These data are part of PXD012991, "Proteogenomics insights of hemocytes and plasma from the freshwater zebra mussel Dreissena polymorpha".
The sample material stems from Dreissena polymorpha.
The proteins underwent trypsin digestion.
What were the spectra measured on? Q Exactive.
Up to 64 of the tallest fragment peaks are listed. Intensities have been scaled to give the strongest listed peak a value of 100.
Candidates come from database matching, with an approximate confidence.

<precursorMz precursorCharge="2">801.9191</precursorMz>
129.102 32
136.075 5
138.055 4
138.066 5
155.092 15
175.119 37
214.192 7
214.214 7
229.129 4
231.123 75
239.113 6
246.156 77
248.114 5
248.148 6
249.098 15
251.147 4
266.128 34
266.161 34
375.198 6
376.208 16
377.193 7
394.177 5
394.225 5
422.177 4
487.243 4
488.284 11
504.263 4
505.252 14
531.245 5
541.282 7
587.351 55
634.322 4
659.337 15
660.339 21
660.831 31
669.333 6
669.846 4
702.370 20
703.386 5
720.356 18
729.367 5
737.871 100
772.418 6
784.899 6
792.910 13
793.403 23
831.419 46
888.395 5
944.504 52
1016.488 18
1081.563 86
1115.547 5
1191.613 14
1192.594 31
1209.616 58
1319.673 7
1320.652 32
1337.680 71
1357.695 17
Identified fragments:
  175.119 y1 +R
  246.156 y2 +A
  375.198 y3 +E
  488.284 y4 +L
  587.351 y5 +V
  702.370 y6 +D
  831.419 y7 +E
  944.504 y8 +I
  1081.563 y9 +H
  541.282 y9²⁺
  1209.616 y10 +Q
  1337.680 y11 +Q
  737.871 y12²⁺ +H
  266.161 b2 +KH
  659.337 b5 +QQH
  772.418 b6 +I
  1016.488 b8 +ED
  1115.547 b9 +V
  1357.695 b11 +LE
  229.129 y2-NH3
  1191.613 y10-H2O
  1192.594 y10-NH3
  1319.673 y11-H2O
  1320.652 y11-NH3
  660.339 y11-H2O²⁺
  660.831 y11-NH3²⁺
  729.367 y12-NH3²⁺
  248.148 b2-H2O
  376.208 b3-H2O
  377.193 b3-NH3
  504.263 b4-H2O
  505.252 b4-NH3
  792.910 parent-H2O²⁺
  793.403 parent-NH3²⁺
  531.245 internal HQQH
Peptide matches:
1. KHQQHIEDVLEAR (confidence 0.99)
Modifications: none | Chemical formula: C68H111N23O22 | Monoisotopic mass: 1601.8274 Da | Precursor error: -2.3 ppm | Bonds covered: 12 of 12 | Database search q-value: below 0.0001 | Protein's organism: Dreissena polymorpha | Measured neutral mass: 1601.824 Da